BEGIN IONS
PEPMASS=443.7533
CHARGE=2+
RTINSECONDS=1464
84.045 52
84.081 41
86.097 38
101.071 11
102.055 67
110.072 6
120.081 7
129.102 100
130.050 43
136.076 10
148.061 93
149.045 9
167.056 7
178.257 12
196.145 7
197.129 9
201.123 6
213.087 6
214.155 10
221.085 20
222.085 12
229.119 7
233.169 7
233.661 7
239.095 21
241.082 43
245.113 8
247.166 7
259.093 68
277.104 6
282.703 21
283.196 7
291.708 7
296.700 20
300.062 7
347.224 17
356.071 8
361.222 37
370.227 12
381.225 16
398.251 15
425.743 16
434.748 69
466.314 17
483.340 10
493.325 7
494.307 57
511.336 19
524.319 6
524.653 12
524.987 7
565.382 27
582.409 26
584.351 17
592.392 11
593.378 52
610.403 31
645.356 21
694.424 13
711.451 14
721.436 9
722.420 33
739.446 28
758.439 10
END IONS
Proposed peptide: QLRIVEE [secure, 99%]
Mods: none
Theoretical neutral mass: 885.4920 Da
Mass error: +0.1 ppm
Bonds covered: 6 of 6
Source protein: Arginine and glutamate-rich protein 1 (ARGLU1, Q9NWB6)
Protein's organism: Homo sapiens
Precursor neutral mass: 885.492 Da
Residues the ladder does not order: none
Fragment ions:
- 84.045: imm. E-H2O
- 86.097: imm. L/I
- 101.071: a1
- 102.055: imm. E
- 130.050: y1-H2O
- 148.061: y1
- 201.123: internal VE-CO
- 214.155: a2
- 229.119: internal VE
- 247.166: b4-H2O++
- 259.093: y2-H2O
- 277.104: y2
- 296.700: b5-H2O++
- 361.222: b6-H2O++
- 370.227: b6++
- 381.225: b3-NH3
- 398.251: b3
- 434.748: precursor-H2O++
- 483.340: a4
- 493.325: b4-H2O
- 494.307: b4-NH3
- 511.336: b4
- 582.409: a5
- 592.392: b5-H2O
- 593.378: b5-NH3
- 610.403: b5
- 645.356: y5
- 711.451: a6
- 721.436: b6-H2O
- 722.420: b6-NH3
- 739.446: b6
- 758.439: y6

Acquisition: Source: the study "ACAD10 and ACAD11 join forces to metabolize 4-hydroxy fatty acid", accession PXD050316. Sample: Homo sapiens. HA/SBP-tagged ACAD10 affinity-purified from HepG2 lysate with anti-HA or streptavidin beads; S-Trap digestion with trypsin/LysC; nano-LC reversed-phase C18 gradient; Orbitrap Fusion Lumos DDA with HCD, Orbitrap MS1/MS2; Proteome Discoverer Sequest search. Sample details: material: cell lysate affinity pull-down; extract: anti-HA pull-down. Mass spectrometer: Orbitrap Fusion Lumos. Fragmentation method: HCD.